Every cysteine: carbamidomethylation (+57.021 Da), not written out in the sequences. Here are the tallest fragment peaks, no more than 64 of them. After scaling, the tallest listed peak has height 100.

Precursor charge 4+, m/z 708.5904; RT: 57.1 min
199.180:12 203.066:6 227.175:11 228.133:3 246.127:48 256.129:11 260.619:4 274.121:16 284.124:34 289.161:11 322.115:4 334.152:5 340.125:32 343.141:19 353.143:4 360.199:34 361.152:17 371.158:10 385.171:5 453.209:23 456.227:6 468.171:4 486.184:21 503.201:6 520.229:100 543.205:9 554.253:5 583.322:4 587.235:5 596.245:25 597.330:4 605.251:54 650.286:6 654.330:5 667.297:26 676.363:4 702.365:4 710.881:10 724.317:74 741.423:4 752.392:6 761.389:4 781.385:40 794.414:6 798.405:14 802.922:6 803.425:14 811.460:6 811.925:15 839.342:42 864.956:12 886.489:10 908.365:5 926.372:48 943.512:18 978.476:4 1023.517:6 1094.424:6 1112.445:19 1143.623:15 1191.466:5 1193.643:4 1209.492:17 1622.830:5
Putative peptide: DSHITNLK(+114.04)GLNLTTPGESDGFCANR
Probability: 99%
Modified residues: a diglycine remnant of ubiquitin on K8 | Formula: C117H187N37O43S | Calculated mass: 2830.3304 Da | Intensity explained: 75% | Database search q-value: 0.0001 | Protein: Coronin-7 (Coro7, Q9D2V7) | Protein's organism: Mus musculus
Fragment ions: 203.07 [b2] | 228.13 [NL internal] | 256.13 [TPG internal] | 260.62 [y4^2] | 284.12 [PGE internal] | 289.16 [y2] | 322.12 [b3-H2O] | 334.15 [y5^2] | 340.13 [b3] | 360.20 [y3] | 371.16 [PGES internal] | 385.17 [TPGE internal] | 453.21 [b4] | 486.18 [PGESD internal] | 503.20 [y4-NH3] | 520.23 [y4] | 543.21 [PGESDG internal] | 554.25 [b5] | 596.25 [y11-H2O^2] | 605.25 [y11^2] | 650.29 [b6-H2O] | 654.33 [b11^2] | 667.30 [y5] | 702.37 [b12-NH3^2] | 710.88 [b12^2] | 724.32 [y6] | 752.39 [b13-H2O^2] | 781.39 [b7] | 802.92 [b14-H2O^2] | 803.43 [b14-NH3^2] | 811.93 [b14^2] | 839.34 [y7] | 908.37 [y8-H2O] | 926.37 [y8] | 1023.52 [b8] | 1094.42 [y10-H2O] | 1112.45 [y10] | 1191.47 [y11-H2O] | 1209.49 [y11] | 1622.83 [b14]

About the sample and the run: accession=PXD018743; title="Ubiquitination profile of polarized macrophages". The sample comes from Mus musculus. The sample: material: macrophages; treatment: vehicle (PBS); extract: K-ε-GG ubiquitin remnant peptide enrichment. Proteins were digested with trypsin. The fragmentation method was HCD, and the measurements were made on Q Exactive.